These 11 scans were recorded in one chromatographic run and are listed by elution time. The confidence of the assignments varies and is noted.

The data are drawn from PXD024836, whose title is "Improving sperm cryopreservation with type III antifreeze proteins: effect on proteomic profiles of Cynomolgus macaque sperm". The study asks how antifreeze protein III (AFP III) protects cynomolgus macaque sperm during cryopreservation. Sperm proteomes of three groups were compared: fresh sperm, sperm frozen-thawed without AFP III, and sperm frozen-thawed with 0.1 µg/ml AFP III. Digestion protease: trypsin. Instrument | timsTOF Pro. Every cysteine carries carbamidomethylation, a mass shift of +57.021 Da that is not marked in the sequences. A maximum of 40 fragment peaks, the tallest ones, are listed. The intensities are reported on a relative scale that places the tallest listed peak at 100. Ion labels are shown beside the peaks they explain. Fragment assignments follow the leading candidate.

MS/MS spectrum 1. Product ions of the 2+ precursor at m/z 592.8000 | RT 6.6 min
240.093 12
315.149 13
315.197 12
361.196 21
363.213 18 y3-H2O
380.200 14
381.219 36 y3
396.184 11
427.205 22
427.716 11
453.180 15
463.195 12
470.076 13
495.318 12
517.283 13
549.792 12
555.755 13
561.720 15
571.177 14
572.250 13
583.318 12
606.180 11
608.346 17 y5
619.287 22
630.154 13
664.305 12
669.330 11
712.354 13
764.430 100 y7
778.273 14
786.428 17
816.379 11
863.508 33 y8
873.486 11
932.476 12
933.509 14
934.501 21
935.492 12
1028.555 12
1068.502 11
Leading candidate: SSM[+15.9949]VGVNLPHK
Match confidence: medium, 65%
Precursor neutral mass: 1183.585 Da

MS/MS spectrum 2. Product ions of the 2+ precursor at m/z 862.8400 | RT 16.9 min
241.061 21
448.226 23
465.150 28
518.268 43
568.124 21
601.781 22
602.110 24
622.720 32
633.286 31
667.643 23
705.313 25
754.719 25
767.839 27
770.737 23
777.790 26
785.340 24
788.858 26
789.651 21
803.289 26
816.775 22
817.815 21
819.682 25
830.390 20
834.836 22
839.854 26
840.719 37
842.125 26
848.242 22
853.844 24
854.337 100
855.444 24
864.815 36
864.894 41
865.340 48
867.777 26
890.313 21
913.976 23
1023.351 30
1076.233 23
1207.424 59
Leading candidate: no confident match
Precursor neutral mass: 1723.665 Da

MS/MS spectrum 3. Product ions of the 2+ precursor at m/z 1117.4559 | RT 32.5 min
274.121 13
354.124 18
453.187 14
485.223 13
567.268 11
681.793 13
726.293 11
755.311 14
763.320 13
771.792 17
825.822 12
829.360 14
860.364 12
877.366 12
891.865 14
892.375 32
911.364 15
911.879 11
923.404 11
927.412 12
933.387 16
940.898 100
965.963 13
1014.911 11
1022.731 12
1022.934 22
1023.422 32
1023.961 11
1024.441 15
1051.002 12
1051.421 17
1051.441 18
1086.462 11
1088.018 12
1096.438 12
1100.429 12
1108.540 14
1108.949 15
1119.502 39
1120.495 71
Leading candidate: unidentified
Precursor neutral mass: 2232.897 Da

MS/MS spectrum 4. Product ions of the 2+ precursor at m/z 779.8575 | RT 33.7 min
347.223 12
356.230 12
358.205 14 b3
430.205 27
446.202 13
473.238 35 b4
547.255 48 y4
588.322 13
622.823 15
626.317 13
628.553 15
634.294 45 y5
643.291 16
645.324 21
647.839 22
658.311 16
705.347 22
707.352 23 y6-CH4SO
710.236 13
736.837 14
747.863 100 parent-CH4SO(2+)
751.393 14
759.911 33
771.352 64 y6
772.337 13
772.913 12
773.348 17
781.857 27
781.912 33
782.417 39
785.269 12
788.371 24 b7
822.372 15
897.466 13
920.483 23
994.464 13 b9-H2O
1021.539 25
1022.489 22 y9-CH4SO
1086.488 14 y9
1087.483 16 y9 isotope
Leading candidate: PLFDSLDHSPQM[+15.9949]R
Match confidence: low, 60%
Precursor neutral mass: 1557.700 Da

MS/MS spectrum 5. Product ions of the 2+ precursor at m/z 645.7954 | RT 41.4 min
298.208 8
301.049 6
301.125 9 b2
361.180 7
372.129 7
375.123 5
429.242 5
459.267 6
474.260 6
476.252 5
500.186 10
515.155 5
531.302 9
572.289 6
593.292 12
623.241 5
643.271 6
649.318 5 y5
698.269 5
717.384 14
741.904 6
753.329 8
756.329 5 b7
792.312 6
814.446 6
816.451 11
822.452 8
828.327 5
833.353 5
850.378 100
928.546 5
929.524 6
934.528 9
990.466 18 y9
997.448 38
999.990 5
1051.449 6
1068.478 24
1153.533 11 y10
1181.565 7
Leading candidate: HYGGVQNLCSR
Match confidence: medium, 75%
Precursor neutral mass: 1289.576 Da

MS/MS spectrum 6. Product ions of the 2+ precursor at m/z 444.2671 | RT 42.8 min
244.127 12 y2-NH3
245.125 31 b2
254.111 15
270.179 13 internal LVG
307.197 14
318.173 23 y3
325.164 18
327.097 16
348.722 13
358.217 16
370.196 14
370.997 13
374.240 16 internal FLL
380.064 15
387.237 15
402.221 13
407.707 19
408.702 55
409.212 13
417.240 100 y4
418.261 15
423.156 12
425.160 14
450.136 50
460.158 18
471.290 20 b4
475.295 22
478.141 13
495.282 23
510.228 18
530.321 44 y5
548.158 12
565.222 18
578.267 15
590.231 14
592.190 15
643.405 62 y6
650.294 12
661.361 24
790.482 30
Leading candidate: PFLLVGNK
Match confidence: high, 99%
Error: -9.0 ppm; Bond coverage: 4 of 7; Precursor neutral mass: 886.520 Da; Order not fixed by the main ion series: P1-F2, G6-K8

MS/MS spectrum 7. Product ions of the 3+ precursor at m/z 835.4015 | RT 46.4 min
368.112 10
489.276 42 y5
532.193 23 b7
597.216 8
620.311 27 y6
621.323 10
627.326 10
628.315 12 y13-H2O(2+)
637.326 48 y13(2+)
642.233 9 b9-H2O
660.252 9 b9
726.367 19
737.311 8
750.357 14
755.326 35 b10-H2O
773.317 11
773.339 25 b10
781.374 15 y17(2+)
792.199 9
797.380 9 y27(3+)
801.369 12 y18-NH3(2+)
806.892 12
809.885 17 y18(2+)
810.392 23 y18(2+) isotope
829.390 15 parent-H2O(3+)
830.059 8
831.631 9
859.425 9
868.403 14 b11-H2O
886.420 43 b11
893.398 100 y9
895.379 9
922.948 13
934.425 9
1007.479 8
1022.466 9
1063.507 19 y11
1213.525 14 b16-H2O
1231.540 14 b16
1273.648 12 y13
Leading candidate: GGSSGGEGALIGSGGSPLGLGTDMGGSIR
Match confidence: fairly high, 90%
Error: -5.8 ppm; Bond coverage: 11 of 28; Precursor neutral mass: 2503.183 Da; Order not fixed by the main ion series: S3-E7, G8-A9, S13-S16, P17-L18, G19-L20, G21-D23, G25-R29

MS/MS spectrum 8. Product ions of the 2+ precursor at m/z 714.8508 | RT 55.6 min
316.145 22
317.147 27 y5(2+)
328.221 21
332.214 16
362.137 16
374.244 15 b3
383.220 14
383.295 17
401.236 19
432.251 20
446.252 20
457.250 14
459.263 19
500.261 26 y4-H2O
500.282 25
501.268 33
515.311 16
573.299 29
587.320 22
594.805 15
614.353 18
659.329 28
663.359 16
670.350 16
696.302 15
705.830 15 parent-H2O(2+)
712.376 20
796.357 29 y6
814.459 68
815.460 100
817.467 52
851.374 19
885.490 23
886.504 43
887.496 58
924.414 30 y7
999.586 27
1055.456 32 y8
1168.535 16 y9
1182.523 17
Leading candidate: FLLMQYDELEK
Match confidence: fairly high, 85%
Error: -9.5 ppm; Bond coverage: 5 of 10; Precursor neutral mass: 1427.687 Da; Order not fixed by the main ion series: F1-L2, D7-K11

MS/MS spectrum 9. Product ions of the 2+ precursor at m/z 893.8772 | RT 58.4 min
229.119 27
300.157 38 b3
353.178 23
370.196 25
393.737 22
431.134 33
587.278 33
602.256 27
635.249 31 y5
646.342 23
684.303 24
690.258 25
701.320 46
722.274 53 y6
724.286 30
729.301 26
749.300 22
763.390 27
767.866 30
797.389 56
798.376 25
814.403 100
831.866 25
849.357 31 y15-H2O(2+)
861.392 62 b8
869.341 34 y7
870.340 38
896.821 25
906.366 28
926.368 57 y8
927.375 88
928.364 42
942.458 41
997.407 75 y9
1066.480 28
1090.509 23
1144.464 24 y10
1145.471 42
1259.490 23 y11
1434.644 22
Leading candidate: ALDLDDFAGFSCDQGR
Match confidence: high, 99%
Error: -12.8 ppm; Bond coverage: 8 of 15; Precursor neutral mass: 1785.740 Da; Order not fixed by the main ion series: A1-D3, L4-D5, C12-R16

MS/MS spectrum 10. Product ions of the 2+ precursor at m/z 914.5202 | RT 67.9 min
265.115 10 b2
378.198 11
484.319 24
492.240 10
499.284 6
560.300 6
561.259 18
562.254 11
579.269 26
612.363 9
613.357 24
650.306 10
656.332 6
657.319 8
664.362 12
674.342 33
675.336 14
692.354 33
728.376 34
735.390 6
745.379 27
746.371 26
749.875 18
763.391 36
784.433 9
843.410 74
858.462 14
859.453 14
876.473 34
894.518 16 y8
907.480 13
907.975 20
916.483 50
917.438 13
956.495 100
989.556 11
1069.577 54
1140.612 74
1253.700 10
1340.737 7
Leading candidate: YTTLTQILPPTEPLLK
Match confidence: very low, 30%
Could also be: M[+15.9949]LVLSLWPSRRLGGAR, very low, 20%
The evidence is split between these peptides.
Precursor neutral mass: 1827.026 Da

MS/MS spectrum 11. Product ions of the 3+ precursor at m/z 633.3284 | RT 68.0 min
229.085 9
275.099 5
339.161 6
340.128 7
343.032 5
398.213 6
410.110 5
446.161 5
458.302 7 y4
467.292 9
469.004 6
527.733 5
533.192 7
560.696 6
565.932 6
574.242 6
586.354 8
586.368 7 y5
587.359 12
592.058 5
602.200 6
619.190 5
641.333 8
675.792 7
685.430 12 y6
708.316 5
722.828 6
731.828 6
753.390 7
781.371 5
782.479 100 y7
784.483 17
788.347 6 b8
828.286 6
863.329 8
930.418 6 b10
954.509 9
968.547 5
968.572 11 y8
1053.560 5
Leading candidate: TICALGDGAAWPVQGLIR
Match confidence: fairly high, 90%
Error: -13.0 ppm; Bond coverage: 6 of 17; Precursor neutral mass: 1896.963 Da; Order not fixed by the main ion series: T1-G8, G15-R18